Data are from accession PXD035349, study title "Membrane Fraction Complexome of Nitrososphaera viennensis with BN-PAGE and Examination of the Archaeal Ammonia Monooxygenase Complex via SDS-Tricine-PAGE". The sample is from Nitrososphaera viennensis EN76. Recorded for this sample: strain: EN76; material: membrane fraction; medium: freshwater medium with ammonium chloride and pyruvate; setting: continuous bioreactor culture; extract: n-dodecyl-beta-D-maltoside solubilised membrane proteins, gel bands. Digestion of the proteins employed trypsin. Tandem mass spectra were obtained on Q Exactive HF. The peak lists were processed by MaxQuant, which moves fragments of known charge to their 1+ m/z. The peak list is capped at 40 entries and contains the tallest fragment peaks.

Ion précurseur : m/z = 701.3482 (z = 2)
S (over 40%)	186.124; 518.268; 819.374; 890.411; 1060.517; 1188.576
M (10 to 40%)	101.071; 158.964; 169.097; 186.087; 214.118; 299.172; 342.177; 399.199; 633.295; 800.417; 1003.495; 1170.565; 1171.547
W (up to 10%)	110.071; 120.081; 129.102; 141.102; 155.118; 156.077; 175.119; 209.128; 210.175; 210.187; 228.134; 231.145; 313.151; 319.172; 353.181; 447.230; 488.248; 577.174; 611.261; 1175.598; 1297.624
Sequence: NVQGLAWDAQGSR
Confidence: firm, 99%
Runners-up: none in contention
Chemical formula: C59H92N20O20
Bond coverage: 10 of 12
Species: Nitrososphaera viennensis
Measured neutral mass: 1400.682 Da
Stretches of unproven order: N1-V2, G11-S12
Annotated peaks:
ion	m/z
y10	1060.517
y8	890.411
a2	186.124
y7	819.374
y11	1188.576
y5	518.268
y6	633.295
b2	214.118
y9	1003.495
y11-H2O	1170.565
Q immonium	101.071
y11-NH3	1171.547
b4	399.199
b3	342.177
internal QG	186.087
internal QGL	299.172
y1	175.119
internal VQ	228.134
y4	447.230
y3	319.172